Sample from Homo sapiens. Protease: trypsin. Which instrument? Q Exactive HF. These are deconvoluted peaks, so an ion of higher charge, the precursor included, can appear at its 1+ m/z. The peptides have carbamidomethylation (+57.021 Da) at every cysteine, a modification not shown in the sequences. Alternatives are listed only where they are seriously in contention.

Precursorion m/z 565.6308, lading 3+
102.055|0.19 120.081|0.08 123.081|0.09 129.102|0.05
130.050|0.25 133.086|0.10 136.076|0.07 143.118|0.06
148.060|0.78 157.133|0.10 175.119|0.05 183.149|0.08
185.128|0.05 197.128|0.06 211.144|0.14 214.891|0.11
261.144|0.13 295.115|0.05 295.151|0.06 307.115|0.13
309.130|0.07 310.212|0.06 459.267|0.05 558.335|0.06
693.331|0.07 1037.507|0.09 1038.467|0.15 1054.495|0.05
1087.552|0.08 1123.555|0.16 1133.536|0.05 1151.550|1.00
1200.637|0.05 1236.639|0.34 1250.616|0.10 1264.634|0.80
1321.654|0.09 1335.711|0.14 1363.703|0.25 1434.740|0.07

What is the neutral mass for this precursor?
With 1.00728 as the proton mass, (m/z − 1.00728) × 3 = 1693.871 Da.

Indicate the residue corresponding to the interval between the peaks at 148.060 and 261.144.
That is a gap of 113.084, so it matches leucine or isoleucine (L/I) (residue mass 113.084).

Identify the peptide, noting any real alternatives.
LPVTNEM(+15.99)VHNLVAIE
Match probability: 0.98
Also possible: n/a

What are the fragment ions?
[(1151.550, "b10"), (1264.634, "b11"), (148.060, "y1"), (1236.639, "a11"), (1363.703, "b12"), (130.050, "y1-H2O"), (102.055, "immonium E"), (1123.555, "a10"), (1335.711, "a12"), (211.144, "b2"), (261.144, "y2"), (157.133, "internal AI-CO"), (1037.507, "b9"), (183.149, "a2"), (1087.552, "b10-CH4SO"), (1434.740, "b13"), (310.212, "b3"), (197.128, "internal PV"), (1133.536, "b10-H2O"), (1200.637, "b11-CH4SO"), (185.128, "internal AI")]

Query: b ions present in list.
b2, b3, b9, b10, b11, b12 and b13.

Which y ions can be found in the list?
y1 and y2.

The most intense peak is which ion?
Identity of m/z 1151.550: b10 - the first 10 residues (LPVTNEMVHN), charge 1+.